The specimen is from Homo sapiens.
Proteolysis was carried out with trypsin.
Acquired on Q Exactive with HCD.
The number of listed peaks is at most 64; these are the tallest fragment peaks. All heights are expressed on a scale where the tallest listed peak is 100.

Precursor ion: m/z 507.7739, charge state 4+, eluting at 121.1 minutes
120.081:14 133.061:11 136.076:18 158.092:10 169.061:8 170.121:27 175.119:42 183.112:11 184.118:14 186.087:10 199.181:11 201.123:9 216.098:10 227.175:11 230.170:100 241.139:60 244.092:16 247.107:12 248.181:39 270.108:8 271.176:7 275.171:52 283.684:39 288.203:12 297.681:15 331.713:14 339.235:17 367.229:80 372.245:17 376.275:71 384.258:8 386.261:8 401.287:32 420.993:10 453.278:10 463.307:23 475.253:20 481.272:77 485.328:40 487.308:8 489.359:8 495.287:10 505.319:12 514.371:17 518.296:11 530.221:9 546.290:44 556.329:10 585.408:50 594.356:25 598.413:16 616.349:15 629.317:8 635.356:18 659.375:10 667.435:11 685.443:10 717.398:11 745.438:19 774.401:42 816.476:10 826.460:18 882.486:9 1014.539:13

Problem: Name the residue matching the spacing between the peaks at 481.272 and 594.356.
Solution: Gap 113.084: leucine or isoleucine (L/I), residue mass 113.084.

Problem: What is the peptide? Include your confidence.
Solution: [TMT6plex]-HNLIDQDM[Oxidation]AC[Carbamidomethyl]AILIR - 0.90

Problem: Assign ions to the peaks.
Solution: 158.092 is y1-NH3, 175.119 is y1, 184.118 is b1++, 230.170 is cleaved tag, 241.139 is b2++, 271.176 is y2-NH3, 288.203 is y2, 297.681 is b3++, 339.235 is a1, 367.229 is b1, 384.258 is y3-NH3, 401.287 is y3, 453.278 is a2, 481.272 is b2, 514.371 is y4, 585.408 is y5, 594.356 is b3, 745.438 is y6, 774.401 is y13++, 816.476 is y7, 1014.539 is y9-CH4SO

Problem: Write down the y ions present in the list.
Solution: y1, y2, y3, y4, y5, y6, y7 and y13.

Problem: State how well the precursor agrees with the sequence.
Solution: m/z calculated: 507.7697. Resulting error: +8.4 ppm.